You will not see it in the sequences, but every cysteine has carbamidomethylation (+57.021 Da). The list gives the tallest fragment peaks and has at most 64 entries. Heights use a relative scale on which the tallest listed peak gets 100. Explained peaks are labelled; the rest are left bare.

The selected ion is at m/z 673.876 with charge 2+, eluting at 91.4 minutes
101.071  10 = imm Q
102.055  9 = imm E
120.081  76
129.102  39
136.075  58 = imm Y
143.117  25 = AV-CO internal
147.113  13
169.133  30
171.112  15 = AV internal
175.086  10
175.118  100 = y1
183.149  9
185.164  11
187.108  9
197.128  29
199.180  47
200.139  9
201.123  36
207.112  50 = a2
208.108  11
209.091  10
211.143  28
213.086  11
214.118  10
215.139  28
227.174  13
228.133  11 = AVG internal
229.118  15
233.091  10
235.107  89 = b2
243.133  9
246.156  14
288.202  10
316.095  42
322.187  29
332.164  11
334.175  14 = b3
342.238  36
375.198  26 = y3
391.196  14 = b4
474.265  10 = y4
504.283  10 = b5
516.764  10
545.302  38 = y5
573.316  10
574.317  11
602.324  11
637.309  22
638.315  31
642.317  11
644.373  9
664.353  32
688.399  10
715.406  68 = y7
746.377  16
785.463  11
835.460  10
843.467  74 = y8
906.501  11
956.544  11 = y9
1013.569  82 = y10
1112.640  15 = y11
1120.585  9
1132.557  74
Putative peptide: YAVGLQGLAVAER
Conf.: near certain, 99%
Elemental formula: C60H99N17O18; Explained intensity: 45%; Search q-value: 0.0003; Observed mass: 1345.737 Da; Order taken from the database: Y1-A2, G7-L8, A11-E12

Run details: Enzymatic digestion was performed using trypsin. Instrument for these spectra: Q Exactive HF.